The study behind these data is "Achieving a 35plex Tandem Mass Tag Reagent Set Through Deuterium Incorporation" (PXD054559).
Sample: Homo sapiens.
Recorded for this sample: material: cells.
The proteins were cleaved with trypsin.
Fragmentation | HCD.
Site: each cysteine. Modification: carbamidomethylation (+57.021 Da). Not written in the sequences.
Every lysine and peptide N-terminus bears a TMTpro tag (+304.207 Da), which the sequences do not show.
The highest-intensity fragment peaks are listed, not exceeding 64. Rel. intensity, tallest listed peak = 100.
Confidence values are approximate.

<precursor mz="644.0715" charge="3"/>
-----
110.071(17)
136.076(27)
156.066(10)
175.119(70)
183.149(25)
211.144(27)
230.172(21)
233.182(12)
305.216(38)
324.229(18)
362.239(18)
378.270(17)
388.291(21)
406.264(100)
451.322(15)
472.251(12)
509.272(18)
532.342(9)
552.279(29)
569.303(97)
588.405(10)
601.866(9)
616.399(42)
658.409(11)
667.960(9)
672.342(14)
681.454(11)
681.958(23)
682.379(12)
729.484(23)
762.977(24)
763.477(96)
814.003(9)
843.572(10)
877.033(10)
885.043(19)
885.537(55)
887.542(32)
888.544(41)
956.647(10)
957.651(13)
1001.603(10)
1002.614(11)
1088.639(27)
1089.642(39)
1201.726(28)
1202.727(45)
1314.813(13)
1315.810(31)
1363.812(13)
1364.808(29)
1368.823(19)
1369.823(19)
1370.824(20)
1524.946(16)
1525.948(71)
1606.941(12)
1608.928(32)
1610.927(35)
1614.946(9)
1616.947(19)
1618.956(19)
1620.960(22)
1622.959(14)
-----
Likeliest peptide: TPIILSKPPAER, very high
Modified residues: only the fixed ones | Precursor mass error: +1.0 ppm | Cleavages seen: 8 of 11 | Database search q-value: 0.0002 | From protein: Nonsense-mediated mRNA decay factor SMG9 (SMG9, Q9H0W8) | Location: 64-75 | Taxon: Homo sapiens | Observed mass: 1929.193 Da
Fragment matches: 175.119 -> y1, 472.251 -> y4, 569.303 -> y5, 1001.603 -> y6, 1088.639 -> y7, 1201.726 -> y8, 1314.813 -> y9, 1524.946 -> y11, 762.977 -> y11^2, 406.264 -> b1, 616.399 -> b3, 729.484 -> b4, 681.454 -> b7^2, 552.279 -> y5-NH3, 378.270 -> a1, 588.405 -> a3, 324.229 -> internal-PII, 956.647 -> internal-PIILSK, 305.216 -> whole tag, 1002.614 -> y6 isotope